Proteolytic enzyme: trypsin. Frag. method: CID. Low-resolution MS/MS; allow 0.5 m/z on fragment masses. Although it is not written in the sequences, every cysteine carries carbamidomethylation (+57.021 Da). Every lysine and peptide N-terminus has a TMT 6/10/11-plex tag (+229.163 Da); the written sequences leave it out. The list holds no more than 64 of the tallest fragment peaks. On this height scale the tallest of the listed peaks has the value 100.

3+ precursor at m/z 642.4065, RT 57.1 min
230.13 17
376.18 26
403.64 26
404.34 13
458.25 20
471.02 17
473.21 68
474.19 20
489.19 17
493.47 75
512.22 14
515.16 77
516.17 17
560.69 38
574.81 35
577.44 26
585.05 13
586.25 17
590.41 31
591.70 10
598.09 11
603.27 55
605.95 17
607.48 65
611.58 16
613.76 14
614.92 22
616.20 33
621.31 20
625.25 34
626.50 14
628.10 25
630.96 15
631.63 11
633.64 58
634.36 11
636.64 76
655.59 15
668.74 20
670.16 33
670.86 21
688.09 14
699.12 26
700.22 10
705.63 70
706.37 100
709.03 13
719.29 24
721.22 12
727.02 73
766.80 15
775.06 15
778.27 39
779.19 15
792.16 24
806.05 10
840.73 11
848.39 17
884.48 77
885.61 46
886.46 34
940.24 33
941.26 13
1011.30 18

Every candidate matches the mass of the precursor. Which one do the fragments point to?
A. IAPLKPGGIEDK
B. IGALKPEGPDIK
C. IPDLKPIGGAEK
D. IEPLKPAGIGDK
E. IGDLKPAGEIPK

Answer: E (IGDLKPAGEIPK). Per candidate, the matched b and y ions number 4 for A, 7 for B, 5 for C, 5 for D and 15 for E.

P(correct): 99%
Fragment annotation: y1 at 376.18, y7 2+ or y9 3+ at 471.02, y2 at 473.21, y2 M+1 at 474.19, b5 2+ at 493.47, b3 at 515.16, b3 M+1 at 516.17, b7 2+ at 577.44, y3 at 586.25, b8 2+ at 605.95, b4 at 628.10, precursor-H2O 3+ at 636.64, b9 2+ at 670.16, y9 2+ at 706.37, b10 2+ at 727.02, y11 2+ at 792.16, y7 at 940.24, y7 M+1 at 941.26